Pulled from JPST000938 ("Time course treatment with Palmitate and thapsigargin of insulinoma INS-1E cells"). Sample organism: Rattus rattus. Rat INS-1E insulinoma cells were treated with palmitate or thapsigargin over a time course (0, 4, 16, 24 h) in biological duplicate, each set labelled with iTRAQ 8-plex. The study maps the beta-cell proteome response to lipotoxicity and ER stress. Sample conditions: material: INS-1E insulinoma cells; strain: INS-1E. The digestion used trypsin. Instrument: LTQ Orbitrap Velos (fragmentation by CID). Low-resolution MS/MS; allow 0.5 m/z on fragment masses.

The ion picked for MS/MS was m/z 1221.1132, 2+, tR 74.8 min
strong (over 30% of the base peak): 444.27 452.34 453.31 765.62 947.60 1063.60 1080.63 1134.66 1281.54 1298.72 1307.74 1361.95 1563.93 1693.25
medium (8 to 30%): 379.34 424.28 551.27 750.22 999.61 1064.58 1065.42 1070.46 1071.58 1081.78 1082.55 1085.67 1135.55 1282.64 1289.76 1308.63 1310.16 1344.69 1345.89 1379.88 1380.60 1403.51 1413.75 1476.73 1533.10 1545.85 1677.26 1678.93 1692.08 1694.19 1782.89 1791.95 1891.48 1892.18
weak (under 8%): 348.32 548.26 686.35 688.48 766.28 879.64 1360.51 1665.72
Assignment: [iTRAQ8plex]-FVVDLSDQVAPTDIEEGM[Oxidation]R - very high
Modified residues: an iTRAQ 8-plex tag on the N-terminus and oxidation on M18
Chemical formula: C98[13C]7H169N26[15N]O37S
Theoretical neutral mass: 2440.2099 Da
Matched intensity: 59%
Bond coverage: 11 of 18
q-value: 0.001
From protein: 26S proteasome regulatory subunit 7 (Psmc2, Q63347)
Residues: 121-139
Order not shown by the fragments: Q8-V9, P11-D13, I14-E16, G17-R19
Assigned peaks: y3 (379.34), a1 (424.28), b1 (452.34), b2 (551.27), y6 (750.22), b4 (765.62), b6-H2O (947.60), y9 (1063.60), y9 isotope (1064.58), b7 (1080.63), b7 isotope (1081.78), y10 (1134.66), y10 isotope (1135.55), b9-H2O (1289.76), b9 (1307.74), b9 isotope (1308.63), y12-NH3 (1344.69), y12 (1361.95), y13 (1476.73), y14-H2O (1545.85), y14 (1563.93), b13 (1692.08), b13 isotope (1693.25), y16 (1791.95)